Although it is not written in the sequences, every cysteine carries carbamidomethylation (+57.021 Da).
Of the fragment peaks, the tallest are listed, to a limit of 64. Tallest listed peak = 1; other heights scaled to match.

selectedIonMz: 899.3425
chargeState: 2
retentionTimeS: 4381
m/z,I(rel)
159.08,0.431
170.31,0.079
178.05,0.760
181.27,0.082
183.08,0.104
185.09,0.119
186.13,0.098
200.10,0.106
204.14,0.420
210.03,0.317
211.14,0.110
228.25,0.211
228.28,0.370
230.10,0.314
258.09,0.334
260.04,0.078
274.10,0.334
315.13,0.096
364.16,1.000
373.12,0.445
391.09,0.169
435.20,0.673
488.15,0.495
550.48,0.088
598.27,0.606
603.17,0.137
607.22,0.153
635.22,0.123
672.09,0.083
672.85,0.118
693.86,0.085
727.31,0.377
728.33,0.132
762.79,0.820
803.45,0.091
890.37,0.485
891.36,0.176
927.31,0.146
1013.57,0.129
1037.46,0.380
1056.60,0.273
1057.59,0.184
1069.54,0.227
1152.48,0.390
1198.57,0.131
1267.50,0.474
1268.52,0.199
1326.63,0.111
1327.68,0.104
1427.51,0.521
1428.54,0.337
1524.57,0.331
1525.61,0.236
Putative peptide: SADPCDDFYEYACGK
Posterior probability: 99%
Mods: only the fixed ones
Formula: C76H104N18O29S2
Calculated monoisotopic mass: 1796.6658 Da
Explained intensity: 60%
Measured neutral mass: 1796.670 Da
Fragment matches: {"y3": 364.16, "y12++": 762.79, "y4": 435.20, "y5": 598.27, "y11": 1427.51, "DPCD internal": 488.15, "y7": 890.37, "y10": 1267.50, "DPC internal": 373.12, "b2": 159.08, "y2": 204.14, "y9": 1152.48, "y6": 727.31, "PC internal": 258.09, "b3": 274.10, "y12": 1524.57, "PC-CO internal": 230.10, "CDD internal": 391.09, "PCDDF internal": 635.22, "y2-H2O": 186.13}

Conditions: The sample derives from Temnothorax nylanderi. Proteolysis was carried out with trypsin. Acquired on Q Exactive HF with HCD.